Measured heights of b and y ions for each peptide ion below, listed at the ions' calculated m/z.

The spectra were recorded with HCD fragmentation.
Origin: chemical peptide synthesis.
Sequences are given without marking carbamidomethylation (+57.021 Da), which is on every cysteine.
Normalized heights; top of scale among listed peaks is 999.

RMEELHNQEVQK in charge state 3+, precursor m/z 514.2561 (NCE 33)
147.113 177 y1
275.171 53 y2
374.240 39 y3
398.692 160 b6(2+)
417.191 75 b3
441.725 106 y7(2+)
455.714 264 b7(2+)
498.267 50 y8(2+)
503.282 24 y4
519.743 437 b8(2+)
546.234 405 b4
584.264 999 b9(2+)
633.798 226 b10(2+)
659.318 450 b5
697.828 51 b11(2+)
745.384 211 y6
796.377 150 b6
882.443 32 y7
910.420 66 b7
1038.479 13 b8
1167.521 26 b9
1266.590 12 b10

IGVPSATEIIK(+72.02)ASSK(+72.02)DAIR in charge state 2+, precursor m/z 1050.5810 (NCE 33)
171.113 79 b2
175.119 215 y1
270.181 72 b3
288.203 66 y2
359.240 257 y3
367.234 21 b4
454.266 17 b5
474.267 65 y4
525.303 36 b6
560.304 13 y9(2+)
674.383 56 y5
755.393 85 b8
761.415 163 y6
848.447 506 y7
868.477 55 b9
906.983 71 b17(2+)
915.994 116 y16(2+)
919.484 786 y8
1119.600 999 y9
1232.684 885 y10
1345.769 484 y11
1474.811 337 y12
1575.859 350 y13
1646.896 118 y14
1733.928 119 y15
1812.959 27 b17
1830.981 210 y16

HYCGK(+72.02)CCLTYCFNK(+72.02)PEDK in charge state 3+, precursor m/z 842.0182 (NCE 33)
147.113 145 y1
262.140 221 y2
301.130 139 b2
391.182 39 y3
401.701 8 y6(2+)
488.235 999 y4
518.182 42 b4
519.683 15 b7(2+)
688.351 202 y5
743.848 17 y11(2+)
802.394 227 y6
949.463 256 y7

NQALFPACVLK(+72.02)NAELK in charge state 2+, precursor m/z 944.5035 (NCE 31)
147.113 112 y1
243.109 767 b2
260.197 23 y2
314.146 999 b3
427.230 350 b4
574.320 214 y5
714.869 28 b12(2+)
774.436 42 y6
887.520 36 y7
902.419 10 b8
986.588 64 y8
1217.656 4 y10

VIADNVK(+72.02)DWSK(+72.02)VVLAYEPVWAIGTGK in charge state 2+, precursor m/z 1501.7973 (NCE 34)
147.113 218 y1
204.134 219 y2
213.160 152 b2
305.182 143 y3
362.203 850 y4
475.287 455 y5
513.267 414 b5
546.325 603 y6
612.335 279 b6
732.404 461 y7
812.451 168 b7
928.525 999 y9
1057.568 369 y10
1220.631 217 y11
1291.668 306 y12
1404.752 326 y13

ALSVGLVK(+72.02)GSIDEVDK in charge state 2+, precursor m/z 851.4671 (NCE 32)
147.113 118 y1
185.128 532 b2
262.140 272 y2
272.160 424 b3
361.208 204 y3
371.229 102 b4
428.250 126 b5
490.251 188 y4
531.769 32 y9(2+)
541.334 121 b6
581.304 47 y10(2+)
605.278 142 y5
640.403 48 b7
666.356 31 y12(2+)
671.367 13 b13(2+)
715.891 48 y13(2+)
718.362 88 y6
759.406 52 y14(2+)
778.414 19 b15(2+)
805.394 171 y7
815.949 11 y15(2+)
862.415 914 y8
897.540 4 b9
1062.531 999 y9
1097.656 15 b11
1161.600 429 y10
1274.684 96 y11
1331.705 689 y12
1430.774 27 y13
1517.806 90 y14

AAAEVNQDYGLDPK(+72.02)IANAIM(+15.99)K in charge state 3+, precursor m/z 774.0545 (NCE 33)
143.081 316 b2
147.113 297 y1
214.119 243 b3
294.148 359 y2
343.161 282 b4
407.232 73 y3
442.230 134 b5
478.269 90 y4
537.305 999 y9(2+)
556.273 65 b6
592.312 177 y5
594.818 44 y10(2+)
663.349 548 y6
684.331 139 b7
776.433 536 y7
799.358 208 b8
962.421 94 b9
976.550 137 y8
1019.443 92 b10
1073.602 592 y9
1089.541 100 y19(2+)
1132.527 57 b11
1188.629 115 y10
1247.554 136 b12